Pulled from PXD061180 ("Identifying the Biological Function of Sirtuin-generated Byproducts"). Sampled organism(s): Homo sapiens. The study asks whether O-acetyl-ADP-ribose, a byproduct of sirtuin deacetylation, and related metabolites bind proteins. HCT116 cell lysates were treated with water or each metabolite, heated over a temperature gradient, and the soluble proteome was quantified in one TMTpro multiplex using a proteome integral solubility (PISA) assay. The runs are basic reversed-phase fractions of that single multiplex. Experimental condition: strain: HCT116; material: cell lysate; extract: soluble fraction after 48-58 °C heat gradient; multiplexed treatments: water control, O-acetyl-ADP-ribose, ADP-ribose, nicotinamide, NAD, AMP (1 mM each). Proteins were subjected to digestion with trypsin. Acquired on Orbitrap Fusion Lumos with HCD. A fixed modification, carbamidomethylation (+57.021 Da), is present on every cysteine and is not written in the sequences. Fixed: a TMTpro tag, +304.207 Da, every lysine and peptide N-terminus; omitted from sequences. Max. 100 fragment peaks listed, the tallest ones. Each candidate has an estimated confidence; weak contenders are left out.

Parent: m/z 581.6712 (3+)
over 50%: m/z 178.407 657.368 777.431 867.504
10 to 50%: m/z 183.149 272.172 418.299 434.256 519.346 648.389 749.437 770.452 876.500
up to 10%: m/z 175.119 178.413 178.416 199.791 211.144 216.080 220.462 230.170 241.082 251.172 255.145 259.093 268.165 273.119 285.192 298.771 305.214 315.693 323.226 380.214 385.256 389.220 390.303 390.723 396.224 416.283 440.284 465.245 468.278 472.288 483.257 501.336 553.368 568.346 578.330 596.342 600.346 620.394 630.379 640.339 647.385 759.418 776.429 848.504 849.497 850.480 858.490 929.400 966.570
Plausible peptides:
#1 LTEEVPLGQSIPR	firm, 99%
Formula: C71[13C]7H132N18[15N]2O24
Mass error: +1.1 ppm
Share of listed intensity explained: 79%
Bond coverage: 12 of 12
Protein: E3 ubiquitin-protein ligase RNF31 (RNF31, Q96EP0)
Protein positions: 1057-1069
Order taken from the database: none
Ions assigned: 777.431 [b4]; 867.504 [y8]; 657.368 [y6]; 876.500 [b5]; 648.389 [b3]; 770.452 [y7]; 183.149 [internal PL-CO]; 434.256 [y8^2]; 418.299 [b1]; 749.437 [a4]; 272.172 [y2]; 519.346 [b2]; 472.288 [y4]; 211.144 [internal PL]; 255.145 [y2-NH3]; 848.504 [a5]; 600.346 [y5]; 501.336 [b2-H2O]; 268.165 [internal PLG]; 849.497 [y8-H2O]; 385.256 [y3]; 396.224 [internal PLGQ]; 620.394 [a3]; 175.119 [y1]; 630.379 [b3-H2O]; 858.490 [b5-H2O]; 259.093 [internal EE]; 390.303 [a1]; 241.082 [internal EE-H2O]; 966.570 [y9]; 850.480 [y8-NH3]; 759.418 [b4-H2O]; 596.342 [internal PLGQSI]; 305.214 [cleaved tag]; 483.257 [internal PLGQS]; 273.119 [internal GQS]; 640.339 [y6-NH3]